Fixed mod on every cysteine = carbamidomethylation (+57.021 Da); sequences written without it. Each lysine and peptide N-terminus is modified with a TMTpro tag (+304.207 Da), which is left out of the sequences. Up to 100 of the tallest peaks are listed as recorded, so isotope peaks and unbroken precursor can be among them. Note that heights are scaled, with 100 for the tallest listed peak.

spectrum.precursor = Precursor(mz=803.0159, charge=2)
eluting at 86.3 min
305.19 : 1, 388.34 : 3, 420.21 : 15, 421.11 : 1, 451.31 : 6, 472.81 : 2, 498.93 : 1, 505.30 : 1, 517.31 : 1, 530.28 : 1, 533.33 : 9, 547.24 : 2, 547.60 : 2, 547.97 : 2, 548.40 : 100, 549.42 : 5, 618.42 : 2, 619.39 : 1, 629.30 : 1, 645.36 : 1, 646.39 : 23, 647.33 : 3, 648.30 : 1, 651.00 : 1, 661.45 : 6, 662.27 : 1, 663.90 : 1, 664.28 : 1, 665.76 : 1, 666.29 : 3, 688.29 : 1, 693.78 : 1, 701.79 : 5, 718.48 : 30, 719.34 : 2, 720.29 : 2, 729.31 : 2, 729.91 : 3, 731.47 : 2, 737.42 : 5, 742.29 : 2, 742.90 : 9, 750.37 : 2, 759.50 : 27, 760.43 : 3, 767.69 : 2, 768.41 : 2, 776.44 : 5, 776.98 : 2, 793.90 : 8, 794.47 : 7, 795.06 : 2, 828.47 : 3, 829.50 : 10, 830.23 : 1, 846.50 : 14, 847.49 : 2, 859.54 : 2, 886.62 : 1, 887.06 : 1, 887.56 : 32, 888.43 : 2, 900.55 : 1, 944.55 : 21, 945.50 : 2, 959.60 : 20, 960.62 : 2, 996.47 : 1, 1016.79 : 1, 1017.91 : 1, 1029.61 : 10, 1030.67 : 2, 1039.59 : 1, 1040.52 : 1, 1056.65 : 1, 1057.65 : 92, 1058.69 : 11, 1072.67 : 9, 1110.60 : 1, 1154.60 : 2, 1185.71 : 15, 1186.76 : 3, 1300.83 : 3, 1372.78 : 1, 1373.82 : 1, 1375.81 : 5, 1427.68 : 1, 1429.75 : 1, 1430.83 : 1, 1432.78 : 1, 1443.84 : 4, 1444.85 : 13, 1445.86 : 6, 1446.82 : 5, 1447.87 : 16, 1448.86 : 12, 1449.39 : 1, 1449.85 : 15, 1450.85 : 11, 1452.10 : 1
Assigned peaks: y2 (548.40); b7 (1057.65); b5 (887.56); y4 (718.48); b4 (759.50); b3 (646.39); b6 (944.55); y6 (959.60); y8 (1185.71); b1 (420.21); y5 (846.50); b7 isotope (1058.69); a7 (1029.61); y5-NH3 (829.50); y7 (1072.67); b2 (533.33); precursor-H2O++ (793.90); y3 (661.45); y1 (451.31); y2 isotope (549.42); b4 isotope (760.43); y5-H2O (828.47); y8 isotope (1186.76); b3 isotope (647.33); b5 isotope (888.43); b6 isotope (945.50); a3 (618.42); y6 isotope (960.62); a4 (731.47); y5 isotope (847.49); y4 isotope (719.34); y3 isotope (662.27); b1 isotope (421.11)
Assignment: DLLLQGLPK [0.99]
Mods: only the fixed ones
Precursor error: +0.9 ppm
Backbone bonds with an ion: 8 of 8
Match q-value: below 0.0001

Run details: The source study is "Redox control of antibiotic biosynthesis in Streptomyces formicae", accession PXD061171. The material is from Streptomyces formicae. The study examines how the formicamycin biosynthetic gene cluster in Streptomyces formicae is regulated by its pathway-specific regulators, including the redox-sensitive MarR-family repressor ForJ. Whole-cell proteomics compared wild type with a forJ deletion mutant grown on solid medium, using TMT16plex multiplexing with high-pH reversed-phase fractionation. The sample: material: whole-cell biomass; medium: SFM agar; time: 5 days growth. Enzyme: trypsin. The instrument in this experiment was Orbitrap Eclipse; ions were fragmented by CID. Fragment masses are of low resolution, good to about 0.5 m/z.